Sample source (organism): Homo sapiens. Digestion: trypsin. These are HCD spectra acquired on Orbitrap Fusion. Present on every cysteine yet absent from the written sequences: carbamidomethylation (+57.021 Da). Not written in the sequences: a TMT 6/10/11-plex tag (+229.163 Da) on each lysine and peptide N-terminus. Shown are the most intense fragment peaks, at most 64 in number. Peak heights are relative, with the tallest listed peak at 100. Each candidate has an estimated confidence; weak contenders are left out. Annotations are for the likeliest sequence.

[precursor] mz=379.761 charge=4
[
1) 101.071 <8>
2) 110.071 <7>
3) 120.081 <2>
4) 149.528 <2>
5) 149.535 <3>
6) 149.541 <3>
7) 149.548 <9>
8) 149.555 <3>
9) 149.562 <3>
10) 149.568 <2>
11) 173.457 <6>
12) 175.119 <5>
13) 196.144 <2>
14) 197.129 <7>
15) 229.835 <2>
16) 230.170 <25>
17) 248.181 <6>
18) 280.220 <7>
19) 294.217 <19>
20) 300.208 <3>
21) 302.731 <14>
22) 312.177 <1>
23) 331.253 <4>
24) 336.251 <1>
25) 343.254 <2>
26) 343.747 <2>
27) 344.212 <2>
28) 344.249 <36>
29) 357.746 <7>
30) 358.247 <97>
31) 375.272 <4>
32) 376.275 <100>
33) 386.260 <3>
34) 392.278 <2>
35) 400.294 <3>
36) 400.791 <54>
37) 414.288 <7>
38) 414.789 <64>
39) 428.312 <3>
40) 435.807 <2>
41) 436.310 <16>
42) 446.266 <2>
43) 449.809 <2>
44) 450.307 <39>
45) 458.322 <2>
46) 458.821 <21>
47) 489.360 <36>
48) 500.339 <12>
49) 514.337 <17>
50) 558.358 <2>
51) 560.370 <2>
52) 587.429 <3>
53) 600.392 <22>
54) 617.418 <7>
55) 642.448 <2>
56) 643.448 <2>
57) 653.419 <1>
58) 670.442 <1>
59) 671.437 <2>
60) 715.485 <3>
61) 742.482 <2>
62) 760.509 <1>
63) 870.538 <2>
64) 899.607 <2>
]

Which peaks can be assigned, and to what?
376.275 y1 +K | 489.360 y2 +I | 617.418 y3 +Q | 587.429 b1 +K | 294.217 b1^2 | 715.485 b2 +Q | 358.247 b2^2 | 414.789 b3^2 +L | 899.607 b4 +A | 450.307 b4^2 | 514.337 b5^2 +Q | 600.392 y3-17 | 670.442 y4-18 | 101.071 imm. Q | 230.170 tag ion

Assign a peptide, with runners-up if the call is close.
KQLAQIK
P(correct): 95%

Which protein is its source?
Transitional endoplasmic reticulum ATPase (VCP, P55072), residues 211 to 217; it is shared, with other genes numbering 1.